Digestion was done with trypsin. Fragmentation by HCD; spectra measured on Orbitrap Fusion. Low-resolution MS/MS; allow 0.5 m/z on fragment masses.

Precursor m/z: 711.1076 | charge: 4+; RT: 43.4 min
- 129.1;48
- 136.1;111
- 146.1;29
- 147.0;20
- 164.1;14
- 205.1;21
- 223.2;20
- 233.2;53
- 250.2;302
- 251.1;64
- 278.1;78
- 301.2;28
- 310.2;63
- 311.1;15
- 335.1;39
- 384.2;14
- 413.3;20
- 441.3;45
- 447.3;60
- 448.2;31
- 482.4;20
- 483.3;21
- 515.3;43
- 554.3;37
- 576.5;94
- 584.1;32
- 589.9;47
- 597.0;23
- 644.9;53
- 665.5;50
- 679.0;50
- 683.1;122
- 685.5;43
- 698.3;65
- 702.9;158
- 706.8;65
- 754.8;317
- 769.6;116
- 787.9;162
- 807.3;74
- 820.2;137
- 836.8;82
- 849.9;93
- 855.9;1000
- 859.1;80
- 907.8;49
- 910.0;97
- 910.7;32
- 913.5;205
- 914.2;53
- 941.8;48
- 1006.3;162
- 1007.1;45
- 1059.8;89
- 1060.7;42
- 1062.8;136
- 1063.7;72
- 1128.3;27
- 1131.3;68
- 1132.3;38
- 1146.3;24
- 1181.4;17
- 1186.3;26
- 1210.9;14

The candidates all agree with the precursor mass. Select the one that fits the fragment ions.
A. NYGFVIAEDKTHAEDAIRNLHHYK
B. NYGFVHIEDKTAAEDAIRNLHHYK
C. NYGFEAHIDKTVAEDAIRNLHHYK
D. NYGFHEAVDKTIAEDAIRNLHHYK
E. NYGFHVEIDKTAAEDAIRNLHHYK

Option B: NYGFVHIEDKTAAEDAIRNLHHYK. Matched b and y ions by option: 17 for A, 23 for B, 15 for C, 15 for D and 21 for E.

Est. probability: 99%
Interpreted peaks: [(129.1, "y(1)-18"), (136.1, "immonium Y"), (250.2, "a(2)"), (278.1, "b(2)"), (310.2, "y(2)"), (335.1, "b(3)"), (447.3, "y(3)"), (576.5, "y(9)^2"), (698.3, "y(11)^2"), (702.9, "y(18)-18^3"), (706.8, "parent-18^4"), (754.8, "y(19)^3"), (769.6, "y(13)^2"), (820.2, "y(14)^2"), (836.8, "y(21)^3 or b(15)-18^2"), (910.0, "y(23)^3"), (941.8, "y(16)^2"), (1006.3, "y(17)^2"), (1062.8, "y(18)^2"), (1131.3, "y(19)^2")]